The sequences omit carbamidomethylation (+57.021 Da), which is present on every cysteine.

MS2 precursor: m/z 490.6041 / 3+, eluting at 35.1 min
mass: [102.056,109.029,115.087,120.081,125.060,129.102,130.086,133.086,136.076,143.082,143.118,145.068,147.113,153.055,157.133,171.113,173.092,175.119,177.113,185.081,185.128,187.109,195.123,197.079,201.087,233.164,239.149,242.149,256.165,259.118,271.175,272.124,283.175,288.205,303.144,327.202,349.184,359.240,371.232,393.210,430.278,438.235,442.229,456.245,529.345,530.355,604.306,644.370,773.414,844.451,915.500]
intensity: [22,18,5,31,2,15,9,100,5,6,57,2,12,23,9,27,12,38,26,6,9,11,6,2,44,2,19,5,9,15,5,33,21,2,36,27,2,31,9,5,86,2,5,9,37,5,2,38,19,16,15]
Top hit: AVAEALAAEDVAALR
Conf.: confident
Mods: none | Chemical formula: C63H108N18O22 | Calculated monoisotopic mass: 1468.7886 Da | Explained intensity: 48% | Cleavages seen: 11 of 14 | From protein: asparagine--tRNA ligase (LMXM_33_2340, E9B520) | Protein positions: 345-359 | Measured neutral mass: 1468.790 Da | Residues whose order the peaks leave open: A1-V2, E4-A5, L6-A7
Fragment matches: 102.056 (imm E), 143.118 (a2), 171.113 (b2), 175.119 (y1), 242.149 (b3), 256.165 (int. ALA), 271.175 (y2-NH3), 272.124 (int. AEA), 288.205 (y2), 327.202 (int. ALAA), 359.240 (y3), 430.278 (y4), 442.229 (b5), 529.345 (y5), 644.370 (y6), 773.414 (y7), 844.451 (y8)

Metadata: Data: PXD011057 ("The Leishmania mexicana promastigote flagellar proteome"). The biological material was derived from Leishmania mexicana MHOM/GT/2001/U1103. The study defines the protein composition of the Leishmania mexicana promastigote flagellum. Promastigotes were deflagellated by calcium shock and mechanical shearing; isolated flagella and deflagellated cell bodies were each split into detergent-soluble and detergent-insoluble fractions, and the four fractions were compared by label-free spectral index quantitation (SINQ) to find proteins enriched in each. Sample conditions: run type: fraction series; time: promastigote stage; material: deflagellated cell bodies; extract: detergent-soluble (1% octylglucoside supernatant); fraction: gel slice 3. The proteins had been digested by trypsin. MS used: Q Exactive.